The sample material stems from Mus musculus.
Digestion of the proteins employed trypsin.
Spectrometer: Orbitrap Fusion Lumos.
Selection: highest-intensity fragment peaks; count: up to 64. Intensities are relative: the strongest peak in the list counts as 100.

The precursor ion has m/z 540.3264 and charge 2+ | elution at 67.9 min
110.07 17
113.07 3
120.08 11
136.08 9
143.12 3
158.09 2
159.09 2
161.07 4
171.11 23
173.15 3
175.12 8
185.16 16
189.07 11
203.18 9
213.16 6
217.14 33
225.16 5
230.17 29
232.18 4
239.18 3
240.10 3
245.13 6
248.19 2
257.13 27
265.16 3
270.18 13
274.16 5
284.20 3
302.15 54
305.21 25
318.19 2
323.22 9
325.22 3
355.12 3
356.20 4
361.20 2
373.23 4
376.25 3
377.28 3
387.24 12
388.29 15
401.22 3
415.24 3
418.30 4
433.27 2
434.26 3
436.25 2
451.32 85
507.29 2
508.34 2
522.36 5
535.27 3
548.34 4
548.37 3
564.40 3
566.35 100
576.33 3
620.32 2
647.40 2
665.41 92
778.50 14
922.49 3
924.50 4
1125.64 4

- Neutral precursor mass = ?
  The expression (m/z − 1.00728) × 2 evaluates to 1078.638 Da.

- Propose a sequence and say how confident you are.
  LGMIVDK(tmtpro)
Posterior probability: 0.95

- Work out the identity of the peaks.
  y1 451.32; y2 566.35; y3 665.41; y4 778.50; b2 171.11; b3 302.15; b4 415.24; y2-H2O 548.34; y3-H2O 647.40; a2 143.12; a3 274.16; a4 387.24; int(GM-CO) 161.07; int(IV-CO) 185.16; int(GM) 189.07; int(IV) 213.16; int(MI-CO) 217.14; int(MI) 245.13; int(GMIV) 401.22; tag ion 305.21

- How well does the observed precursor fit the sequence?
  The error is +0.1 ppm relative to the theoretical m/z of 540.3263.

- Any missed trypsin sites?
  Missed cleavages: none.

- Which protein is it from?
  Calumenin (Calu, Q6XLQ8), residues 73 to 79.

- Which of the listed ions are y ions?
  y1, y2, y3 and y4.